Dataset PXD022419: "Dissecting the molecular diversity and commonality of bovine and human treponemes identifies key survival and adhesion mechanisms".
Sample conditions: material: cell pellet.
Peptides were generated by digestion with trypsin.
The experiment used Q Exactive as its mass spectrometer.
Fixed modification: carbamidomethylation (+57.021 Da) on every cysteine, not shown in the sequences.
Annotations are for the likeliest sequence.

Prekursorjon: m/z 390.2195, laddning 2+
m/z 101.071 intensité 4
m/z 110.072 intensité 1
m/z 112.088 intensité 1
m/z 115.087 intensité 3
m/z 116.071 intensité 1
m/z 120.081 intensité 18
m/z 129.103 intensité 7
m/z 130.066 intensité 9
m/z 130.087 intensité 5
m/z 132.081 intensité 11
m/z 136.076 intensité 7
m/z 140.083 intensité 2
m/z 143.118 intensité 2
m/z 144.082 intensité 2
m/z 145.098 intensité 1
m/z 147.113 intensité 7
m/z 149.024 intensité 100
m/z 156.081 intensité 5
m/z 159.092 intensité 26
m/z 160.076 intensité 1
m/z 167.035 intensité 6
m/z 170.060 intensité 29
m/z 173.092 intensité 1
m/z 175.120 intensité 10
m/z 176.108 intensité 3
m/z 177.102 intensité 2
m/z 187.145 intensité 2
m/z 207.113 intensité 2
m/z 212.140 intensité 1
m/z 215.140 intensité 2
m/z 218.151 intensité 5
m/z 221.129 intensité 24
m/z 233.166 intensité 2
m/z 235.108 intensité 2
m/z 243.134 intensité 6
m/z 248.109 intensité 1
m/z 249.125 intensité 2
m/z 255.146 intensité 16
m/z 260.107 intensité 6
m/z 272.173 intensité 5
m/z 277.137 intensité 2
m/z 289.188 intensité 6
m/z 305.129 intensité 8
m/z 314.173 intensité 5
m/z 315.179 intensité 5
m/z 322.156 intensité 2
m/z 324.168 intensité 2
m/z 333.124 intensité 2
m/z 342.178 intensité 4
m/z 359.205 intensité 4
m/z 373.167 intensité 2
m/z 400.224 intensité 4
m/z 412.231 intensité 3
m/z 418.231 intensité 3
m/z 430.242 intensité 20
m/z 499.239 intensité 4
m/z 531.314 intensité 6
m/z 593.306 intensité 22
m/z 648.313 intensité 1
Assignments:
m/z 147.113: y1
m/z 218.151: y2
m/z 289.188: y3
m/z 418.231: y4
m/z 531.314: y5
m/z 249.125: b2
m/z 129.103: y1-H2O
m/z 130.087: y1-NH3
m/z 400.224: y4-H2O
m/z 221.129: a2
m/z 120.081: imm. F
Rank 1: TFIEAAK
Match probability: 99%
Lower-ranked matches: none in contention
Mods: none
Bonds covered: 5 of 6
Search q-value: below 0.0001
Stretches of unproven order: T1-F2